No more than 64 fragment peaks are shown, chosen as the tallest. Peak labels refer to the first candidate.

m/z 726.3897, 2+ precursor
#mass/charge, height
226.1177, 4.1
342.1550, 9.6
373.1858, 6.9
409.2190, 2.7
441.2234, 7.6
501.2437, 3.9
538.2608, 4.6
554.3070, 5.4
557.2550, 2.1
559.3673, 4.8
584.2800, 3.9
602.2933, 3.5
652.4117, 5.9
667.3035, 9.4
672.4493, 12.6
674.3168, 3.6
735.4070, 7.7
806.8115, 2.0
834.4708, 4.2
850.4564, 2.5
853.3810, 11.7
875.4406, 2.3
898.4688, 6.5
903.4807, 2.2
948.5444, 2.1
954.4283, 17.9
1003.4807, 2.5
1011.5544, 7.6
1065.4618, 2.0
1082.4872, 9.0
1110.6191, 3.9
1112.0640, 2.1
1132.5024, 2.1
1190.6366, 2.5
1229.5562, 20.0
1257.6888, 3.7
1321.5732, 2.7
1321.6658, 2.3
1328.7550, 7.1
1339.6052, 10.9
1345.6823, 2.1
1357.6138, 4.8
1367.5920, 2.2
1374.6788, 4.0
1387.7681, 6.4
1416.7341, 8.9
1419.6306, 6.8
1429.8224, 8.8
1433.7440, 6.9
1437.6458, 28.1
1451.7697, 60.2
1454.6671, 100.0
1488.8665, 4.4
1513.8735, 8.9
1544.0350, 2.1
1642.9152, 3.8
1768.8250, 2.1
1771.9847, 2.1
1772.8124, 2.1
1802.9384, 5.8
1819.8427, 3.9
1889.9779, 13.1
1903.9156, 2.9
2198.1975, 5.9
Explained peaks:
- 342.1550: b3
- 441.2234: b4
- 554.3070: b5
- 735.4070: y7
- 834.4708: y8-CH4SO
- 875.4406: b8
- 898.4688: y8
- 1011.5544: y9
- 1110.6191: y10
- 1257.6888: y11
- 1451.7697: prec
Proposed peptide: GHFVLYGTM(ox)LGIK
Posterior probability: 90%
Elemental formula: C68H106N16O17S; Calculated mass: 1450.7643 Da; Precursor error: +0.4 ppm; Bonds covered: 6 of 12; Taxon: Mus musculus; Measured neutral mass: 1450.765 Da; Residues the ladder does not order: G1-H2, G7-T8, M9-K13

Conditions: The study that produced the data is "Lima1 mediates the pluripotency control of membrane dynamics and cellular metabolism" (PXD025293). The sample was obtained from Mus musculus. Digestion: trypsin. Instrument of acquisition: timsTOF Pro. Fragment m/z values are singly charged equivalents where a charge could be assigned, and as recorded otherwise.